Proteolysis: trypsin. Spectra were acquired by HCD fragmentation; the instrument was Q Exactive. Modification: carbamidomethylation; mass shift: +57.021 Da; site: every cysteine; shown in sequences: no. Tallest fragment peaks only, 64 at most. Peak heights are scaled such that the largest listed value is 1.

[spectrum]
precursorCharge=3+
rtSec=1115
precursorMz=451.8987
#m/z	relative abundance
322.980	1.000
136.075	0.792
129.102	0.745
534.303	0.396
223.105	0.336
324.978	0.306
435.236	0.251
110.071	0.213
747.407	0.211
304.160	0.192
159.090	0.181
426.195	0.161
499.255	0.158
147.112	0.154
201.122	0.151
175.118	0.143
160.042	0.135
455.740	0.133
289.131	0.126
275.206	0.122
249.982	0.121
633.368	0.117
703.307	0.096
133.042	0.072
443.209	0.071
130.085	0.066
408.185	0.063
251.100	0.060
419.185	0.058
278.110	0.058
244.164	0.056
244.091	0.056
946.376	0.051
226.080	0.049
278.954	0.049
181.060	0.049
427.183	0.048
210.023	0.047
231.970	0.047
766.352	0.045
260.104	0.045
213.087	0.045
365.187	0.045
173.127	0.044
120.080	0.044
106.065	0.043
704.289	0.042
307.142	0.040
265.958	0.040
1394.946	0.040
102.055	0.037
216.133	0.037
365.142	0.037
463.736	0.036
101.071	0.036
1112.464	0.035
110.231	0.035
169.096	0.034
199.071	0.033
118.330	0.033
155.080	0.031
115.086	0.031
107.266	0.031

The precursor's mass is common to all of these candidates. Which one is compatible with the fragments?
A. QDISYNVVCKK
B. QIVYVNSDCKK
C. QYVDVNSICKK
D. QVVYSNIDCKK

A.

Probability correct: 99%
Fragment matches: a1 101.07, y1-H2O 129.10, y1-NH3 130.09, C(cam) immonium 133.04, Y immonium 136.08, y1 147.11, b2-H2O 226.08, b2 244.09, y2 275.21, SYN internal 365.14, b4-H2O 426.20, b4-NH3 427.18, y3 435.24, y7²⁺ 455.74, y8²⁺ 499.26, y4 534.30, y5 633.37, b6-H2O 703.31, b6-NH3 704.29, y6 747.41